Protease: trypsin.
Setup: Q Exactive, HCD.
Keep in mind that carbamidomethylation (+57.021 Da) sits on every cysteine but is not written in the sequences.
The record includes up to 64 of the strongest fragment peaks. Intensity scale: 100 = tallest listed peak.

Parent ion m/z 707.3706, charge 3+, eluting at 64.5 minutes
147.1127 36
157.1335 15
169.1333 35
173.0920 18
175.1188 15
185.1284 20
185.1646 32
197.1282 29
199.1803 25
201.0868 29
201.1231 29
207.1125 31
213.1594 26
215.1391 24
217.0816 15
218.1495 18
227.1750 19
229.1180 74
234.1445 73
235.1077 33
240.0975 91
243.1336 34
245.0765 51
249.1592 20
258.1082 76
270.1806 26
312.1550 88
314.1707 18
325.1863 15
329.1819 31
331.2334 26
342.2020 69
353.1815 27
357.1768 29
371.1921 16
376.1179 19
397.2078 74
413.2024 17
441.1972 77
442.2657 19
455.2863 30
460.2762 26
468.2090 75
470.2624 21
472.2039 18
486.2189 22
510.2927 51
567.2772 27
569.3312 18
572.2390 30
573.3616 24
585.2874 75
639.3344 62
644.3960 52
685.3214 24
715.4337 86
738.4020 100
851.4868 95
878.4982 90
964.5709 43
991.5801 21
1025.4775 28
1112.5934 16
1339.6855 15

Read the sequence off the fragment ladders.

Precursor m/z 707.3706 at 3+ works out to 2119.090 Da neutral mass.

y series, C-terminal residue first, counted from water plus a proton (19.018):
y1 147.1127: +128.0949 = K
y2 234.1445: +87.0318 = S
y3 397.2078: +163.0633 = Y
y4 510.2927: +113.0849 = L/I
y5 639.3344: +129.0417 = E
y6 738.4020: +99.0676 = V
y7 851.4868: +113.0848 = L/I
y8 964.5709: +113.0841 = L/I
y ion 1339.6855: +375.1146 = a gap that this step does not resolve
From the end of the y ladder to the whole peptide (MH+): 780.41 = a gap that this step does not resolve

b fragments, read from the N-terminus, starting with one proton (1.007):
b2 258.1082: +257.1009 = perhaps A + W, or C(+57.02) + P, or E + Q (order unknown)
b3 371.1921: +113.0839 = L/I
b4 486.2189: +115.0268 = D
b5 585.2874: +99.0685 = V
b ion 1025.4775: +440.1901 = a gap that this step does not resolve

Between the cleavages of b 585.2874 and y 1339.6855, by the precursor mass: 196.13 = perhaps P + V (order unknown)
Between the cleavages of b 1025.4775 and y 1339.6855, by the precursor mass: 244.06 = perhaps D + E (order unknown)
Between the cleavages of b 1025.4775 and y 964.5709, by the precursor mass: 131.06 = M

Combined: [257.1009 Da]LDV[196.13 Da][244.06 Da]MLLVELYSK. These steps give only the mass of each gap. I and L are not distinguished.

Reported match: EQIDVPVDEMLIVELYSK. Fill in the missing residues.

257.1009: EQ, 257.101 by calculation
196.13: PV, 196.121 by calculation
244.06: DE, 244.070 by calculation
Peptide mass: 2119.076 Da (calculated).

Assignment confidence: confident
Annotation: 147.1127 is y1+, 234.1445 is y2+, 240.0975 is b2-H2O+, 258.1082 is b2+, 312.1550 is int(DVP), 342.2020 is int(IVE), 353.1815 is b3-H2O+, 357.1768 is int(QID), 371.1921 is b3+, 376.1179 is int(DEM), 397.2078 is y3+, 441.1972 is int(PVDE), 455.2863 is int(LIVE), 468.2090 is b4-H2O+, 486.2189 is b4+, 510.2927 is y4+, 567.2772 is b5-H2O+, 572.2390 is int(PVDEM), 585.2874 is b5+, 639.3344 is y5+, 685.3214 is int(PVDEML), 738.4020 is y6+, 851.4868 is y7+, 964.5709 is y8+, 1025.4775 is b9+, 1339.6855 is y11+